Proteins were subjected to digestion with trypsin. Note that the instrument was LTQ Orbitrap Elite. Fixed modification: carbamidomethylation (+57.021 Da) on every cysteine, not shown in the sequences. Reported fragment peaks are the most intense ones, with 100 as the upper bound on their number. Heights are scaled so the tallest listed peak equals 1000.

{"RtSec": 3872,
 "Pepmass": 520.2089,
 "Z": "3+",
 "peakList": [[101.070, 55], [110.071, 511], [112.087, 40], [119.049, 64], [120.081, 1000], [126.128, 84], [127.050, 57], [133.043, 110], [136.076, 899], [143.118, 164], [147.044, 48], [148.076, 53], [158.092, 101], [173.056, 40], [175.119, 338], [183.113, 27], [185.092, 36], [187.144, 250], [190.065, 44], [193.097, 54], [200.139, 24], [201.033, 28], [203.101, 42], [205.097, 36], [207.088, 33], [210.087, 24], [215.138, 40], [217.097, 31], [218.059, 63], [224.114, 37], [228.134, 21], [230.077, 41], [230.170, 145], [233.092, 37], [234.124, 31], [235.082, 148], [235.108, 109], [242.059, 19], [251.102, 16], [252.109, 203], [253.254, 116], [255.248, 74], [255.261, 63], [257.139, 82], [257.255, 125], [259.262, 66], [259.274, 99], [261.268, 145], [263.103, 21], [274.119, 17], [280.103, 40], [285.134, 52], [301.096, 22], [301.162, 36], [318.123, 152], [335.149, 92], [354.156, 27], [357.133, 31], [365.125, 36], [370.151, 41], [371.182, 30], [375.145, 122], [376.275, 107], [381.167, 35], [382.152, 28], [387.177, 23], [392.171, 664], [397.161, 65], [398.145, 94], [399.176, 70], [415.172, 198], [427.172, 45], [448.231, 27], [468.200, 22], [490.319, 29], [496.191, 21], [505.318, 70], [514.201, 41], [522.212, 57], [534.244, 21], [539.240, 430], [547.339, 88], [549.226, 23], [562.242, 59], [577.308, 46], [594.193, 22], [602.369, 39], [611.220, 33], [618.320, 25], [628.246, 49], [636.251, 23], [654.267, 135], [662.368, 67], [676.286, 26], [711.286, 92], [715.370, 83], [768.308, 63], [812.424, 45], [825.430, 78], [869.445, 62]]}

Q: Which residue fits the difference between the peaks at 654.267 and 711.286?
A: The spacing comes out at 57.019. That corresponds to glycine (G), residue mass 57.021.

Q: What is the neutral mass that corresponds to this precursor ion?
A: Multiplying (m/z − 1.00728) by 3 gives a neutral mass of 1557.605 Da.

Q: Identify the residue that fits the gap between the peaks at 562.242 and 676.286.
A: The gap is 114.044, which matches asparagine (N), residue mass 114.043.

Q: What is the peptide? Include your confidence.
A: YNHFNDGGDFGCR - almost certain, 99%

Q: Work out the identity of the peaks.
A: y(1) (175.12), y(2) (335.15), y(3) (392.17), y(4) (539.24), y(5) (654.27), y(6) (711.29), y(7) (768.31), y(10) 3+ (382.15), b(3) (415.17), b(4) (562.24), b(5) (676.29), y(1)-NH3 (158.09), y(2)-NH3 (318.12), y(3)-NH3 (375.15), y(4)-NH3 (522.21), y(5)-H2O (636.25), b(3)-H2O (397.16), b(3)-NH3 (398.15), a(3) (387.18), a(4) (534.24), parent-H2O 3+ (514.20), int DG (173.06), int GC-CO (190.07), int FG (205.10), int GC (218.06), int NH-CO (224.11), int ND (230.08), int DF-CO (235.11), int NH (252.11), int HF-CO (257.14), int DF (263.10), int HF (285.13), int FGC (365.13), int NHF (399.18), imm(H) (110.07), imm(R-NH3) (112.09), imm(F) (120.08), imm(C(cam)) (133.04), imm(Y) (136.08)